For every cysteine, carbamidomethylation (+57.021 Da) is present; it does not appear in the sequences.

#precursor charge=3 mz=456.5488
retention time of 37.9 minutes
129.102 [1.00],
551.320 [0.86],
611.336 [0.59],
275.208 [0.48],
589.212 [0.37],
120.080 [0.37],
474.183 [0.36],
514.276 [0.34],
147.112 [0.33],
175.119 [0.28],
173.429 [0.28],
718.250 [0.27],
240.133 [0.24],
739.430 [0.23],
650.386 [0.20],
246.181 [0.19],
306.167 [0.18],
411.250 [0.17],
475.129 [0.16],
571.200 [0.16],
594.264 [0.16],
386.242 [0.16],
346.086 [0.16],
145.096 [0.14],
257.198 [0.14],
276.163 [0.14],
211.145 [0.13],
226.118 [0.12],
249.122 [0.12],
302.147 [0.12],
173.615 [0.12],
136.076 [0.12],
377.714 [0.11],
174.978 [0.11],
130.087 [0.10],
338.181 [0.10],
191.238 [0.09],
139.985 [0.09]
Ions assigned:
| m/z | ion |
|---|---|
| 147.112 | y(1) |
| 275.208 | y(2) |
| 551.320 | y(4) |
| 276.163 | y(4)²⁺ |
| 650.386 | y(5) |
| 474.183 | b(4) |
| 589.212 | b(5) |
| 718.250 | b(6) |
| 129.102 | y(1)-H2O |
| 130.087 | y(1)-NH3 |
| 257.198 | y(2)-H2O |
| 386.242 | y(3)-H2O |
| 226.118 | b(2)-H2O |
| 571.200 | b(5)-H2O |
| 346.086 | internal-DDD |
| 475.129 | internal-DDDE |
| 120.080 | imm(F) |
Peptide call: DKDDDEVFEKK [0.99]
Mods: none; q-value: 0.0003; Source protein: Eukaryotic translation initiation factor 4 gamma 1 (EIF4G1, Q04637); Protein positions: 854-864; Taxon: Homo sapiens; Observed mass: 1366.625 Da; Order not fixed by the main ion series: D1-D4, F8-E9

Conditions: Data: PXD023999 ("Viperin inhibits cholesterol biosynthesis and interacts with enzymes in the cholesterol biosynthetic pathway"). Derived from Homo sapiens. Experimental condition: strain: HEK293T; material: cells; genotype: 3x-FLAG empty vector; treatment: anti-FLAG pull-down; extract: anti-FLAG immunoprecipitation. Digestion of the proteins employed trypsin. Spectra were acquired by HCD fragmentation; the instrument was Orbitrap Fusion.